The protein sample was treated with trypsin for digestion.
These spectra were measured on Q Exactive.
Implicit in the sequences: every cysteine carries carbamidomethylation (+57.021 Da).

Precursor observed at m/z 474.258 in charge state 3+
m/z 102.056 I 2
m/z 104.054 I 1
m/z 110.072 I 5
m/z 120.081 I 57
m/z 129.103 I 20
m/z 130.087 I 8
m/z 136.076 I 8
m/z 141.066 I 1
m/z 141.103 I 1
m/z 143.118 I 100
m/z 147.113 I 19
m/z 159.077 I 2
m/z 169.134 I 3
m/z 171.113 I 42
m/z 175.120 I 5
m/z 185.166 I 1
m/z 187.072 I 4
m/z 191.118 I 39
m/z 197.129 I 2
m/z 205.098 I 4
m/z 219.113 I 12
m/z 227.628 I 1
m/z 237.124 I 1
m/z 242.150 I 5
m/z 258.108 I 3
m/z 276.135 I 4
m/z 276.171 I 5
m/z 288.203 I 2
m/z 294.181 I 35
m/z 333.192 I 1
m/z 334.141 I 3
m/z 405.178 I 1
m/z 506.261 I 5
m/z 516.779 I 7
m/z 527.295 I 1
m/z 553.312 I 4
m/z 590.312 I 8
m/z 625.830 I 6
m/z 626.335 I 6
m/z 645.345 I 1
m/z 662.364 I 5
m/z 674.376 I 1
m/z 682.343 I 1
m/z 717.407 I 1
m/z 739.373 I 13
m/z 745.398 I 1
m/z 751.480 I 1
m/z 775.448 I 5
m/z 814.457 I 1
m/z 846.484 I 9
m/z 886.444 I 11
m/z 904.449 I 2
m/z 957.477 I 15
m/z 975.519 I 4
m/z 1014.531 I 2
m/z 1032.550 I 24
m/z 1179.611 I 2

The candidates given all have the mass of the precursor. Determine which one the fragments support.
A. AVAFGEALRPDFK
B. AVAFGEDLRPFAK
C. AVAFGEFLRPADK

A.

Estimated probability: 99%
Annotated peaks:
y1	147.113
y2	294.181
y4	506.261
y5	662.364
y6	775.448
y7	846.484
y8	975.519
y9	1032.550
y9²⁺	516.779
y10	1179.611
y10²⁺	590.312
y11²⁺	625.830
b2	171.113
b3	242.150
y1-H2O	129.103
y1-NH3	130.087
y2-H2O	276.171
y9-H2O	1014.531
a2	143.118
int. GE-CO	159.077
int. GE	187.072
int. AF-CO	191.118
int. FG	205.098
int. AF	219.113
int. GEA	258.108
int. AFG	276.135
int. FGE	334.141
int. AFGE	405.178
imm. E	102.056
imm. F	120.081
y11²⁺ M+1	626.335